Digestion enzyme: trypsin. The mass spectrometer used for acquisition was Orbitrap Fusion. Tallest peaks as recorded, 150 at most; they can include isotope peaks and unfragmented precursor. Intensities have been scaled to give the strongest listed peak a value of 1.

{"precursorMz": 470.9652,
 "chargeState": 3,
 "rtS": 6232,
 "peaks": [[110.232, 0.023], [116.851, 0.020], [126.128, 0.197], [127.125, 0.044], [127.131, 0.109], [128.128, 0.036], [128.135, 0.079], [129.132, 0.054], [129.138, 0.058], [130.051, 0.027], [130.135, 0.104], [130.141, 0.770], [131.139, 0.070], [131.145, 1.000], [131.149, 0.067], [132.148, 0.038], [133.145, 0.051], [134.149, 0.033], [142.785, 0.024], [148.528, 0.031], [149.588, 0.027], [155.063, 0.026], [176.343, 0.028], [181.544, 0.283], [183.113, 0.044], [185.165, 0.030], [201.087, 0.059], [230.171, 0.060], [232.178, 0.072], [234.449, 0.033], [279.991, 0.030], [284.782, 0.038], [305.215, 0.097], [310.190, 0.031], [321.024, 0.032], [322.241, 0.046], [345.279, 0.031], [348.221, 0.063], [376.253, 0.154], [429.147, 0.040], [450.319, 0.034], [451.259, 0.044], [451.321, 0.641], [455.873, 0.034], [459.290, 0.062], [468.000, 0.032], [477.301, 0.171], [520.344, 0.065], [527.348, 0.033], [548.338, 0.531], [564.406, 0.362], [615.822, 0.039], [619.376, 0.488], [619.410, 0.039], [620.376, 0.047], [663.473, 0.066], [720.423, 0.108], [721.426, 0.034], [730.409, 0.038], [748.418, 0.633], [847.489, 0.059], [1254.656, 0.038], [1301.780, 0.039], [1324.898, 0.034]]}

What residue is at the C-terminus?
It is lysine (K).

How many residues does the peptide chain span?
8 residues in total.

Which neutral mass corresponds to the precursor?
Multiplying (m/z − 1.00728) by 3 gives a neutral mass of 1409.874 Da.

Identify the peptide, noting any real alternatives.
[TMTpro]-ATAAEVLK[TMTpro]
Match probability: 99%

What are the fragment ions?
126.13: reporter; 127.13: reporter; 127.13: reporter; 128.13: reporter; 128.14: reporter; 129.13: reporter; 129.14: reporter; 130.14: reporter; 130.14: reporter; 131.14: reporter; 131.15: reporter; 131.15: reporter; 132.15: reporter; 133.15: reporter; 134.15: reporter; 201.09: internal-AE; 305.22: tag ion; 376.25: b1; 451.32: y1; 459.29: b2-H2O; 477.30: b2; 520.34: a3; 548.34: b3; 564.41: y2; 619.38: b4; 620.38: b4 13C; 663.47: y3; 720.42: a5; 721.43: a5 13C; 730.41: b5-H2O; 748.42: b5; 847.49: b6

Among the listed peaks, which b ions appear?
b1, b2, b3, b4, b5 and b6.

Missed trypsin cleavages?
No, none.

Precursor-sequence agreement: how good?
The theoretical value, m/z 470.9652, yields a relative error of -0.1 ppm.